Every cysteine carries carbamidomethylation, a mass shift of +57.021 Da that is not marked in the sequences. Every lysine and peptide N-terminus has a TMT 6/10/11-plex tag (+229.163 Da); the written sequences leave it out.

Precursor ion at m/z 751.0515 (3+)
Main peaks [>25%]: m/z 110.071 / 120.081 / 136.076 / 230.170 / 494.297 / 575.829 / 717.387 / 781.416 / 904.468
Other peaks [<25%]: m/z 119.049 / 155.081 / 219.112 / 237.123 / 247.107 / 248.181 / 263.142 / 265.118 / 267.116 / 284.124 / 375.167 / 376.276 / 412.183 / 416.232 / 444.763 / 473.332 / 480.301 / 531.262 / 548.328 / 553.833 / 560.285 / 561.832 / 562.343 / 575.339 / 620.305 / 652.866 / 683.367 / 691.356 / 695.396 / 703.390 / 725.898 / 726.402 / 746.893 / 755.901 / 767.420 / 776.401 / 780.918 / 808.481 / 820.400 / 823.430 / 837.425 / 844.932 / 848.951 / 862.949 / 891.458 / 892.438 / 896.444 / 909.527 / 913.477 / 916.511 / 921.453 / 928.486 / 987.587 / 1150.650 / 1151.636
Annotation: 263.142 is y(2) +ML; 416.232 is b(2) +AD; 531.262 is b(3) +D; 444.763 is b(4)^2 +K; 987.587 is b(5) +V; 494.297 is b(5)^2; 1150.650 is b(6) +Y; 575.829 is b(6)^2; 652.866 is b(8)^2 +PG; 717.387 is b(9)^2 +E; 781.416 is b(10)^2 +Q; 862.949 is b(11)^2 +Y; 913.477 is b(12)^2 +T; 904.468 is b(12)-H2O^2; 155.081 is internal PG; 237.123 is internal YT-CO; 247.107 is internal YT-H2O; 265.118 is internal YT; 284.124 is internal PGE; 412.183 is internal PGEQ; 136.076 is imm(Y); 230.170 is intact tag
Peptide: ADDKVYPGEQYTYML (99%)
PTMs: only the fixed ones
Chemical formula: C97[13C]8H157N19[15N]2O31S
Error: +1.9 ppm
Stretches of unproven order: A1-D2, P7-G8, M14-L15

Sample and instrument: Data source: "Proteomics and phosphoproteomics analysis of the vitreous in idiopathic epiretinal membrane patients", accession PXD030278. The biological source of the sample is Homo sapiens. The sample: material: vitreous humor. The digest was prepared with trypsin. Mass spectrometer Orbitrap Exploris 480, fragmentation HCD.